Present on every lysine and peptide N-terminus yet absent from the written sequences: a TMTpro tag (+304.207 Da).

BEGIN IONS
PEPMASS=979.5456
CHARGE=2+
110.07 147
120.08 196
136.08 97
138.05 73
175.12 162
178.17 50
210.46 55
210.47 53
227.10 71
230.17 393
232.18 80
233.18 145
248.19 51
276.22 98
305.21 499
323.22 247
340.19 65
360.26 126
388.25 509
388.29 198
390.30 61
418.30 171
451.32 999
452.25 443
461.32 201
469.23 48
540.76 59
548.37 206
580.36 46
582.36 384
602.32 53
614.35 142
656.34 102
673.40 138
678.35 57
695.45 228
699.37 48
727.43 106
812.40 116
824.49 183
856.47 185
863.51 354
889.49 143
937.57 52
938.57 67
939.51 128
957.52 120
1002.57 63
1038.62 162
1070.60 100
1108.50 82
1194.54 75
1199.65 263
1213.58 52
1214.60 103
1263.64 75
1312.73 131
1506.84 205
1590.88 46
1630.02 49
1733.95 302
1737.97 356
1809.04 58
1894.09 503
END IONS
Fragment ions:
451.32: y1
305.21: whole tag
452.25: b1
582.36: y2
1199.65: b8-CH4SO
695.45: y3
1506.84: y10
856.47: b5-CH4SO
824.49: y4
1038.62: y6
614.35: b3-CH4SO
1312.73: b9-CH4SO
957.52: b6-CH4SO
727.43: b4-CH4SO
1070.60: b7-CH4SO
1263.64: b8
340.19: internal-PEL
678.35: b3
937.57: y5
469.23: internal-PELE
Candidate: M[Oxidation]PELETLEIMK, 99%
Chemical formula: C74[13C]14H150N14[15N]4O26S2; Precursor mass error: +0.3 ppm; From protein: Pyruvate dehydrogenase phosphatase regulatory subunit, mitochondrial (PDPR, Q8NCN5); Residues: 343-353; Protein's organism: Homo sapiens; Measured neutral mass: 1957.077 Da; Residues whose order the peaks leave open: P2-E3, L4-E5

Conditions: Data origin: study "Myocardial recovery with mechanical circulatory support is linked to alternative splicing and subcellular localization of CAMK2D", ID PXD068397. The sample was prepared from Homo sapiens. Heart tissue reduced/alkylated (TCEP, chloroacetamide), SP3 Lys-C/trypsin digestion, TiO2 then Fe-NTA phosphopeptide enrichment, TMTpro labelling, high-pH reversed-phase fractionation into 12 fractions, nanoLC C18 on Q Exactive HF-X, DDA top15 HCD. The digestion used trypsin. Measured on Q Exactive HF-X. The peak lists were processed by MaxQuant, which moves fragments of known charge to their 1+ m/z.